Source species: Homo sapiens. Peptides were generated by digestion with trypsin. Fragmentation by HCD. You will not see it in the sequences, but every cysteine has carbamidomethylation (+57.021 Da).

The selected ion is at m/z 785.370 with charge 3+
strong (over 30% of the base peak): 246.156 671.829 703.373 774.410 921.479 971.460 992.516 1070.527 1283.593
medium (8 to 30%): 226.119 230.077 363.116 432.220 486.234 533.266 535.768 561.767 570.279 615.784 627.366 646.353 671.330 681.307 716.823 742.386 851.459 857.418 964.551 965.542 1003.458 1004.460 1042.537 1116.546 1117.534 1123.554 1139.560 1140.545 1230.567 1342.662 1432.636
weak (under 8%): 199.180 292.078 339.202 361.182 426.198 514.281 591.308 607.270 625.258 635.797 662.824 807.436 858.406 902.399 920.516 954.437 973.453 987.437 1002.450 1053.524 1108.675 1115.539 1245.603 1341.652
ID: (+42.01)-KICALDDNVCMAFAGLTADAR
Match confidence: firm
Modified residues: acetylation on the N-terminus
Formula: C98H160N28O33S3
Cleavages seen: 12 of 20
Protein match: Proteasome subunit alpha type-7 (PSMA7, O14818)
Residues: 61-81
Measured neutral mass: 2353.088 Da
Ions assigned: y7 at 703.373; y8 at 774.410; y9 at 921.479; y2 at 246.156; y10 at 992.516; y12 at 1283.593; y5 at 533.266; y11 at 1123.554; y6 at 646.353; internal CMA at 363.116; internal DN at 230.077; y4 at 432.220; b10-H2O 2+ at 607.270; y3 at 361.182; internal CM at 292.078; b7 at 858.406; b8-H2O at 954.437